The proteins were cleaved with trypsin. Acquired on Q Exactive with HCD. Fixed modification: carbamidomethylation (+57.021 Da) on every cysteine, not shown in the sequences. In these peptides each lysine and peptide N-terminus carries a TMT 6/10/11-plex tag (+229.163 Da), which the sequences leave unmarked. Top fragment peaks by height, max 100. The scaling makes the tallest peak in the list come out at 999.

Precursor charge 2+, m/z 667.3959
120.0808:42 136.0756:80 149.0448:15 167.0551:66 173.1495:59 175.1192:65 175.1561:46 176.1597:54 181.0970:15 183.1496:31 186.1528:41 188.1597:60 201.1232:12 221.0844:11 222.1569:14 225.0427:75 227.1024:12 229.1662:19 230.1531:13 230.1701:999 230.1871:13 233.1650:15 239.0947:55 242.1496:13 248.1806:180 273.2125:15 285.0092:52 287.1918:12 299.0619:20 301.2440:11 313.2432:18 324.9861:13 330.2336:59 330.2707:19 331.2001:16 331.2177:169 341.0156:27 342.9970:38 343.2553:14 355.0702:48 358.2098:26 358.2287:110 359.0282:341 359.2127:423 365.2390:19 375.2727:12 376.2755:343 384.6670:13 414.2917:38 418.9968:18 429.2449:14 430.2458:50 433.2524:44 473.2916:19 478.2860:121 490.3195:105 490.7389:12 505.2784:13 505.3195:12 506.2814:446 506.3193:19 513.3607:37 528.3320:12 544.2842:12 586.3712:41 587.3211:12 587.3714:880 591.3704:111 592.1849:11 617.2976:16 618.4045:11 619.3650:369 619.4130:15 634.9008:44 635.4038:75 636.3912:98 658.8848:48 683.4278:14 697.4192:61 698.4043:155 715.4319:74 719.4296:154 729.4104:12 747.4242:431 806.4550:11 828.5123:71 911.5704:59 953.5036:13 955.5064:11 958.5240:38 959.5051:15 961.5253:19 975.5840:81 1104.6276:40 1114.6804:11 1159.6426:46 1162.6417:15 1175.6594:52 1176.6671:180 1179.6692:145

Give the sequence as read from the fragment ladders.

Precursor: m/z 667.3959; charge: 2+; neutral mass: 1332.777 Da.

y-ion ladder, read starting at the C-terminus, from H2O plus a proton (19.018):
y1 376.2755: +357.2577 = K(+229.16)
y2 490.3195: +114.0440 = N
y3 587.3714: +97.0519 = P
y4 715.4319: +128.0605 = Q
y5 828.5123: +113.0804 = L/I
y6 975.5840: +147.0717 = F
Delta mass, final y ion to intact peptide (MH+): 358.20 = E with the terminal +229.16

Reading from the N-terminal end, the b series starts at a proton (1.007):
b1 359.2127: +358.2054 = E with the terminal +229.16
b2 506.2814: +147.0687 = F
b3 619.3650: +113.0836 = L/I
b4 747.4242: +128.0592 = Q
b6 958.5240: +211.0998 = possibly N + P (order not shown)
Difference between MH+ less water and the last b ion: 357.25 = K(+229.16)

Sequence matched: EFLQPNK (theoretical mass 1332.781 Da). These steps cannot tell L from I.

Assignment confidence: firm
Labelled peaks:
120.08 → imm. F
230.17 → cleaved tag
242.15 → internal LQ
331.22 → a(1)
359.21 → b(1)
376.28 → y(1)
473.29 → y(2)-NH3
478.29 → a(2)
490.32 → y(2)
506.28 → b(2)
587.37 → y(3)
591.37 → a(3)
619.37 → b(3)
658.88 → p-NH3++
697.42 → y(4)-H2O
698.40 → y(4)-NH3
715.43 → y(4)
719.43 → a(4)
729.41 → b(4)-H2O
747.42 → b(4)
828.51 → y(5)
958.52 → b(6)
975.58 → y(6)